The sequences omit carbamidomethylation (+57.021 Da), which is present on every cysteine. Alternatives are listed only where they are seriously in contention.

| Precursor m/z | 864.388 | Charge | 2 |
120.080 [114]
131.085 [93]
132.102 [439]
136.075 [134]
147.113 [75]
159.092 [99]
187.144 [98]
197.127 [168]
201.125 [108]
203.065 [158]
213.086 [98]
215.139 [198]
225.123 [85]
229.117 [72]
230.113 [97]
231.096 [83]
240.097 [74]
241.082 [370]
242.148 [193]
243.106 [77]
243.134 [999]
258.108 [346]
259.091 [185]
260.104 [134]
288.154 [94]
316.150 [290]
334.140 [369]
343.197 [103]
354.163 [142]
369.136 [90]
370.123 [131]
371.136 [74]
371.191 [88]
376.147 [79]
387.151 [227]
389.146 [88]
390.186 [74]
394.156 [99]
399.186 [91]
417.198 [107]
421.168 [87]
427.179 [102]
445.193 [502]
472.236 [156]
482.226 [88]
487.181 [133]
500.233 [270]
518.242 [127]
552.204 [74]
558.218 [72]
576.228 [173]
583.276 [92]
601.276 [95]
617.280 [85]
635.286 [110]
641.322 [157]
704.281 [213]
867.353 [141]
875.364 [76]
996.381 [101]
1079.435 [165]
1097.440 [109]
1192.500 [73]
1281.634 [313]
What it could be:
#1 SDLEMQYETLQEEL - confident, 99%
Modifications: none | Elemental formula: C73H114N16O30S | Backbone bonds with an ion: 11 of 13 | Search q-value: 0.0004 | Taxon: Homo sapiens
Identified fragments: 132.102 -> y1 | 136.075 -> immonium Y | 187.144 -> internal TL-CO | 197.127 -> internal TL-H2O | 203.065 -> b2 | 213.086 -> internal ET-H2O | 215.139 -> internal TL | 229.117 -> internal DL | 230.113 -> internal QE-CO | 231.096 -> internal ET | 240.097 -> internal QE-H2O | 241.082 -> internal EE-H2O | 242.148 -> internal LQ | 243.134 -> y2-H2O | 258.108 -> internal QE | 259.091 -> internal EE | 260.104 -> internal MQ | 288.154 -> a3 | 316.150 -> b3 | 343.197 -> internal TLQ | 369.136 -> internal QEE-H2O | 371.136 -> internal EMQ-H2O | 371.191 -> internal LQE | 376.147 -> internal YET-H2O | 387.151 -> internal QEE | 389.146 -> internal EMQ | 390.186 -> y3 | 394.156 -> internal YET | 417.198 -> a4 | 421.168 -> internal QYE | 427.179 -> b4-H2O | 445.193 -> b4 | 472.236 -> internal ETLQ | 500.233 -> y4-H2O | 518.242 -> y4 | 558.218 -> b5-H2O | 576.228 -> b5 | 704.281 -> b6 | 867.353 -> b7 | 996.381 -> b8 | 1079.435 -> b9-H2O | 1097.440 -> b9 | 1192.500 -> b10-H2O

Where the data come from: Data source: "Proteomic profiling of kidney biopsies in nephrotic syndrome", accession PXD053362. Sampled organism(s): Homo sapiens. Kidney biopsies from children and adults with idiopathic nephrotic syndrome, classified as minimal change disease or focal segmental glomerulosclerosis across three age groups, were laser-microdissected into glomeruli and tubulointerstitium and analysed by label-free proteomics. The aim was to find proteomic patterns related to histological pattern and age. The sample: material: laser-microdissected kidney biopsy tissue (FFPE); clinical group: idiopathic nephrotic syndrome. The protease here was trypsin. Instrument and fragmentation method: Orbitrap Exploris 480, HCD.